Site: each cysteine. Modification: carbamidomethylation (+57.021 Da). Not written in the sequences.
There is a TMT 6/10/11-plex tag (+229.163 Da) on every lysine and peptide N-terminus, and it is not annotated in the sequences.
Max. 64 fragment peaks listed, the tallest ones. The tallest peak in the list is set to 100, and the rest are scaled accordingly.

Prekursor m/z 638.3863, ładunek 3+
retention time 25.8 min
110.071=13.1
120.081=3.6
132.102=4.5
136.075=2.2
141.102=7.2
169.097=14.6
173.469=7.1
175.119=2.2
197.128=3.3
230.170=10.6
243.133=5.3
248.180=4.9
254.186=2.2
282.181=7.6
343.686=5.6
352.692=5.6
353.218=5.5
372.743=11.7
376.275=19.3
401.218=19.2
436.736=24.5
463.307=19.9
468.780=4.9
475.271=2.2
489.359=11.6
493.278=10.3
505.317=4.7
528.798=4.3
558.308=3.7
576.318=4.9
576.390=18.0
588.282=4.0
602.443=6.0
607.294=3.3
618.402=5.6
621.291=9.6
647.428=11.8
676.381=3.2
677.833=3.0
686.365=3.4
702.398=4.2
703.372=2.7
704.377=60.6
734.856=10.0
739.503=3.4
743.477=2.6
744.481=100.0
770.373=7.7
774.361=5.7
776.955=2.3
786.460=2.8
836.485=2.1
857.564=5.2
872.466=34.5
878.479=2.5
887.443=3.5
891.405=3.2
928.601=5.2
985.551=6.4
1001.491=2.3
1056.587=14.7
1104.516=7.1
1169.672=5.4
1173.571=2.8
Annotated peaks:
376.275,y1
463.307,y2
576.390,y3
647.428,y4
744.481,y5
372.743,y5^2+
857.564,y6
928.601,y7
475.271,b3
576.318,b4
704.377,b5
872.466,b7
985.551,b8
1056.587,b9
1169.672,b10
558.308,b4-H2O
686.365,b5-H2O
676.381,a5
141.102,internal PA-CO
169.097,internal PA
282.181,internal PAI
353.218,internal PAIA
230.170,whole tag
Sequence: ASSTQPAIALPALSK
Estimated confidence: confident
Also possible: -
Theoretical neutral mass: 1912.1399 Da | Protein's organism: Chaetomium thermophilum | Stretches of unproven order: A1-S3, P6-A7

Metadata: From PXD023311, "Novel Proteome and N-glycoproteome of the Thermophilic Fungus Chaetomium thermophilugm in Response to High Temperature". Sample origin: Thermochaetoides thermophila. Recorded for this sample: strain: CGMCC 3.17990; material: mycelium; medium: CCM medium; time: 3 days growth; temperature: 30, 50 and 55 °C mixed in one TMT set; fraction: 6. Proteins were proteolysed with trypsin. MS2 spectra: HCD, acquired on Q Exactive Plus.